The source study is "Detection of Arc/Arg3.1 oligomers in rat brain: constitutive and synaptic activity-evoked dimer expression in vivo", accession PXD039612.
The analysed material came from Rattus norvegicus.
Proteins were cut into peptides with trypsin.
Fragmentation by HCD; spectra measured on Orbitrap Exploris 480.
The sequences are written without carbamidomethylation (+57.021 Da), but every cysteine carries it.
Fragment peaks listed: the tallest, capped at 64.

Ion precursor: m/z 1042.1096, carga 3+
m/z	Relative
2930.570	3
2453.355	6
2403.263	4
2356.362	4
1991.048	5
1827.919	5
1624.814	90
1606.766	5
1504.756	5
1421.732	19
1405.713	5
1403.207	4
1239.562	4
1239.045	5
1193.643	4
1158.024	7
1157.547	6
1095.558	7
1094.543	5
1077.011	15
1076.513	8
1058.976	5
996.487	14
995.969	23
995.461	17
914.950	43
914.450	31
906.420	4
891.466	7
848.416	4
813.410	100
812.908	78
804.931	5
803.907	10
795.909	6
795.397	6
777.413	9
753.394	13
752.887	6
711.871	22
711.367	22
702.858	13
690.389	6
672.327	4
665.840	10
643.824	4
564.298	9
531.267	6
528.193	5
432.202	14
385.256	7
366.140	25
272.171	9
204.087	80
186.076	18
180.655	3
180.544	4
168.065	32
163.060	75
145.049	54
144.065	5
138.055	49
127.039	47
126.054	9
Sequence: FFHVN[Glycan:HexNAc2Hex8]SSAFLPR
Probability: 90%
PTMs: an N-glycan of composition HexNAc2Hex8 on N5
Formula: C132H202N20O66
Calculated mass: 3123.3065 Da
Precursor mass error: +0.1 ppm
Share of listed intensity explained: 64%
Backbone bonds with an ion: 7 of 11
Measured neutral mass: 3123.307 Da
Fragment assignments: HexNAc fragment oxonium at 138.06, HexNAc fragment oxonium at 144.07, HexNAc-2H2O oxonium at 168.07, HexNAc-H2O oxonium at 186.08, HexNAc oxonium at 204.09, y2 at 272.17, HexHexNAc oxonium at 366.14, y3 at 385.26, b3 at 432.20, Hex2HexNAc oxonium at 528.19, b4 at 531.27, y10++ at 564.30, y6 at 690.39, Y0++ at 711.37, Y0++ M+1 at 711.87, y7 at 777.41, Y1++ at 812.91, Y1++ M+1 at 813.41, y8 at 891.47, Y2++ at 914.45, Y2++ M+1 at 914.95, Y3++ at 995.46, Y3++ M+1 at 995.97, Y0 at 1421.73, Y1 at 1624.81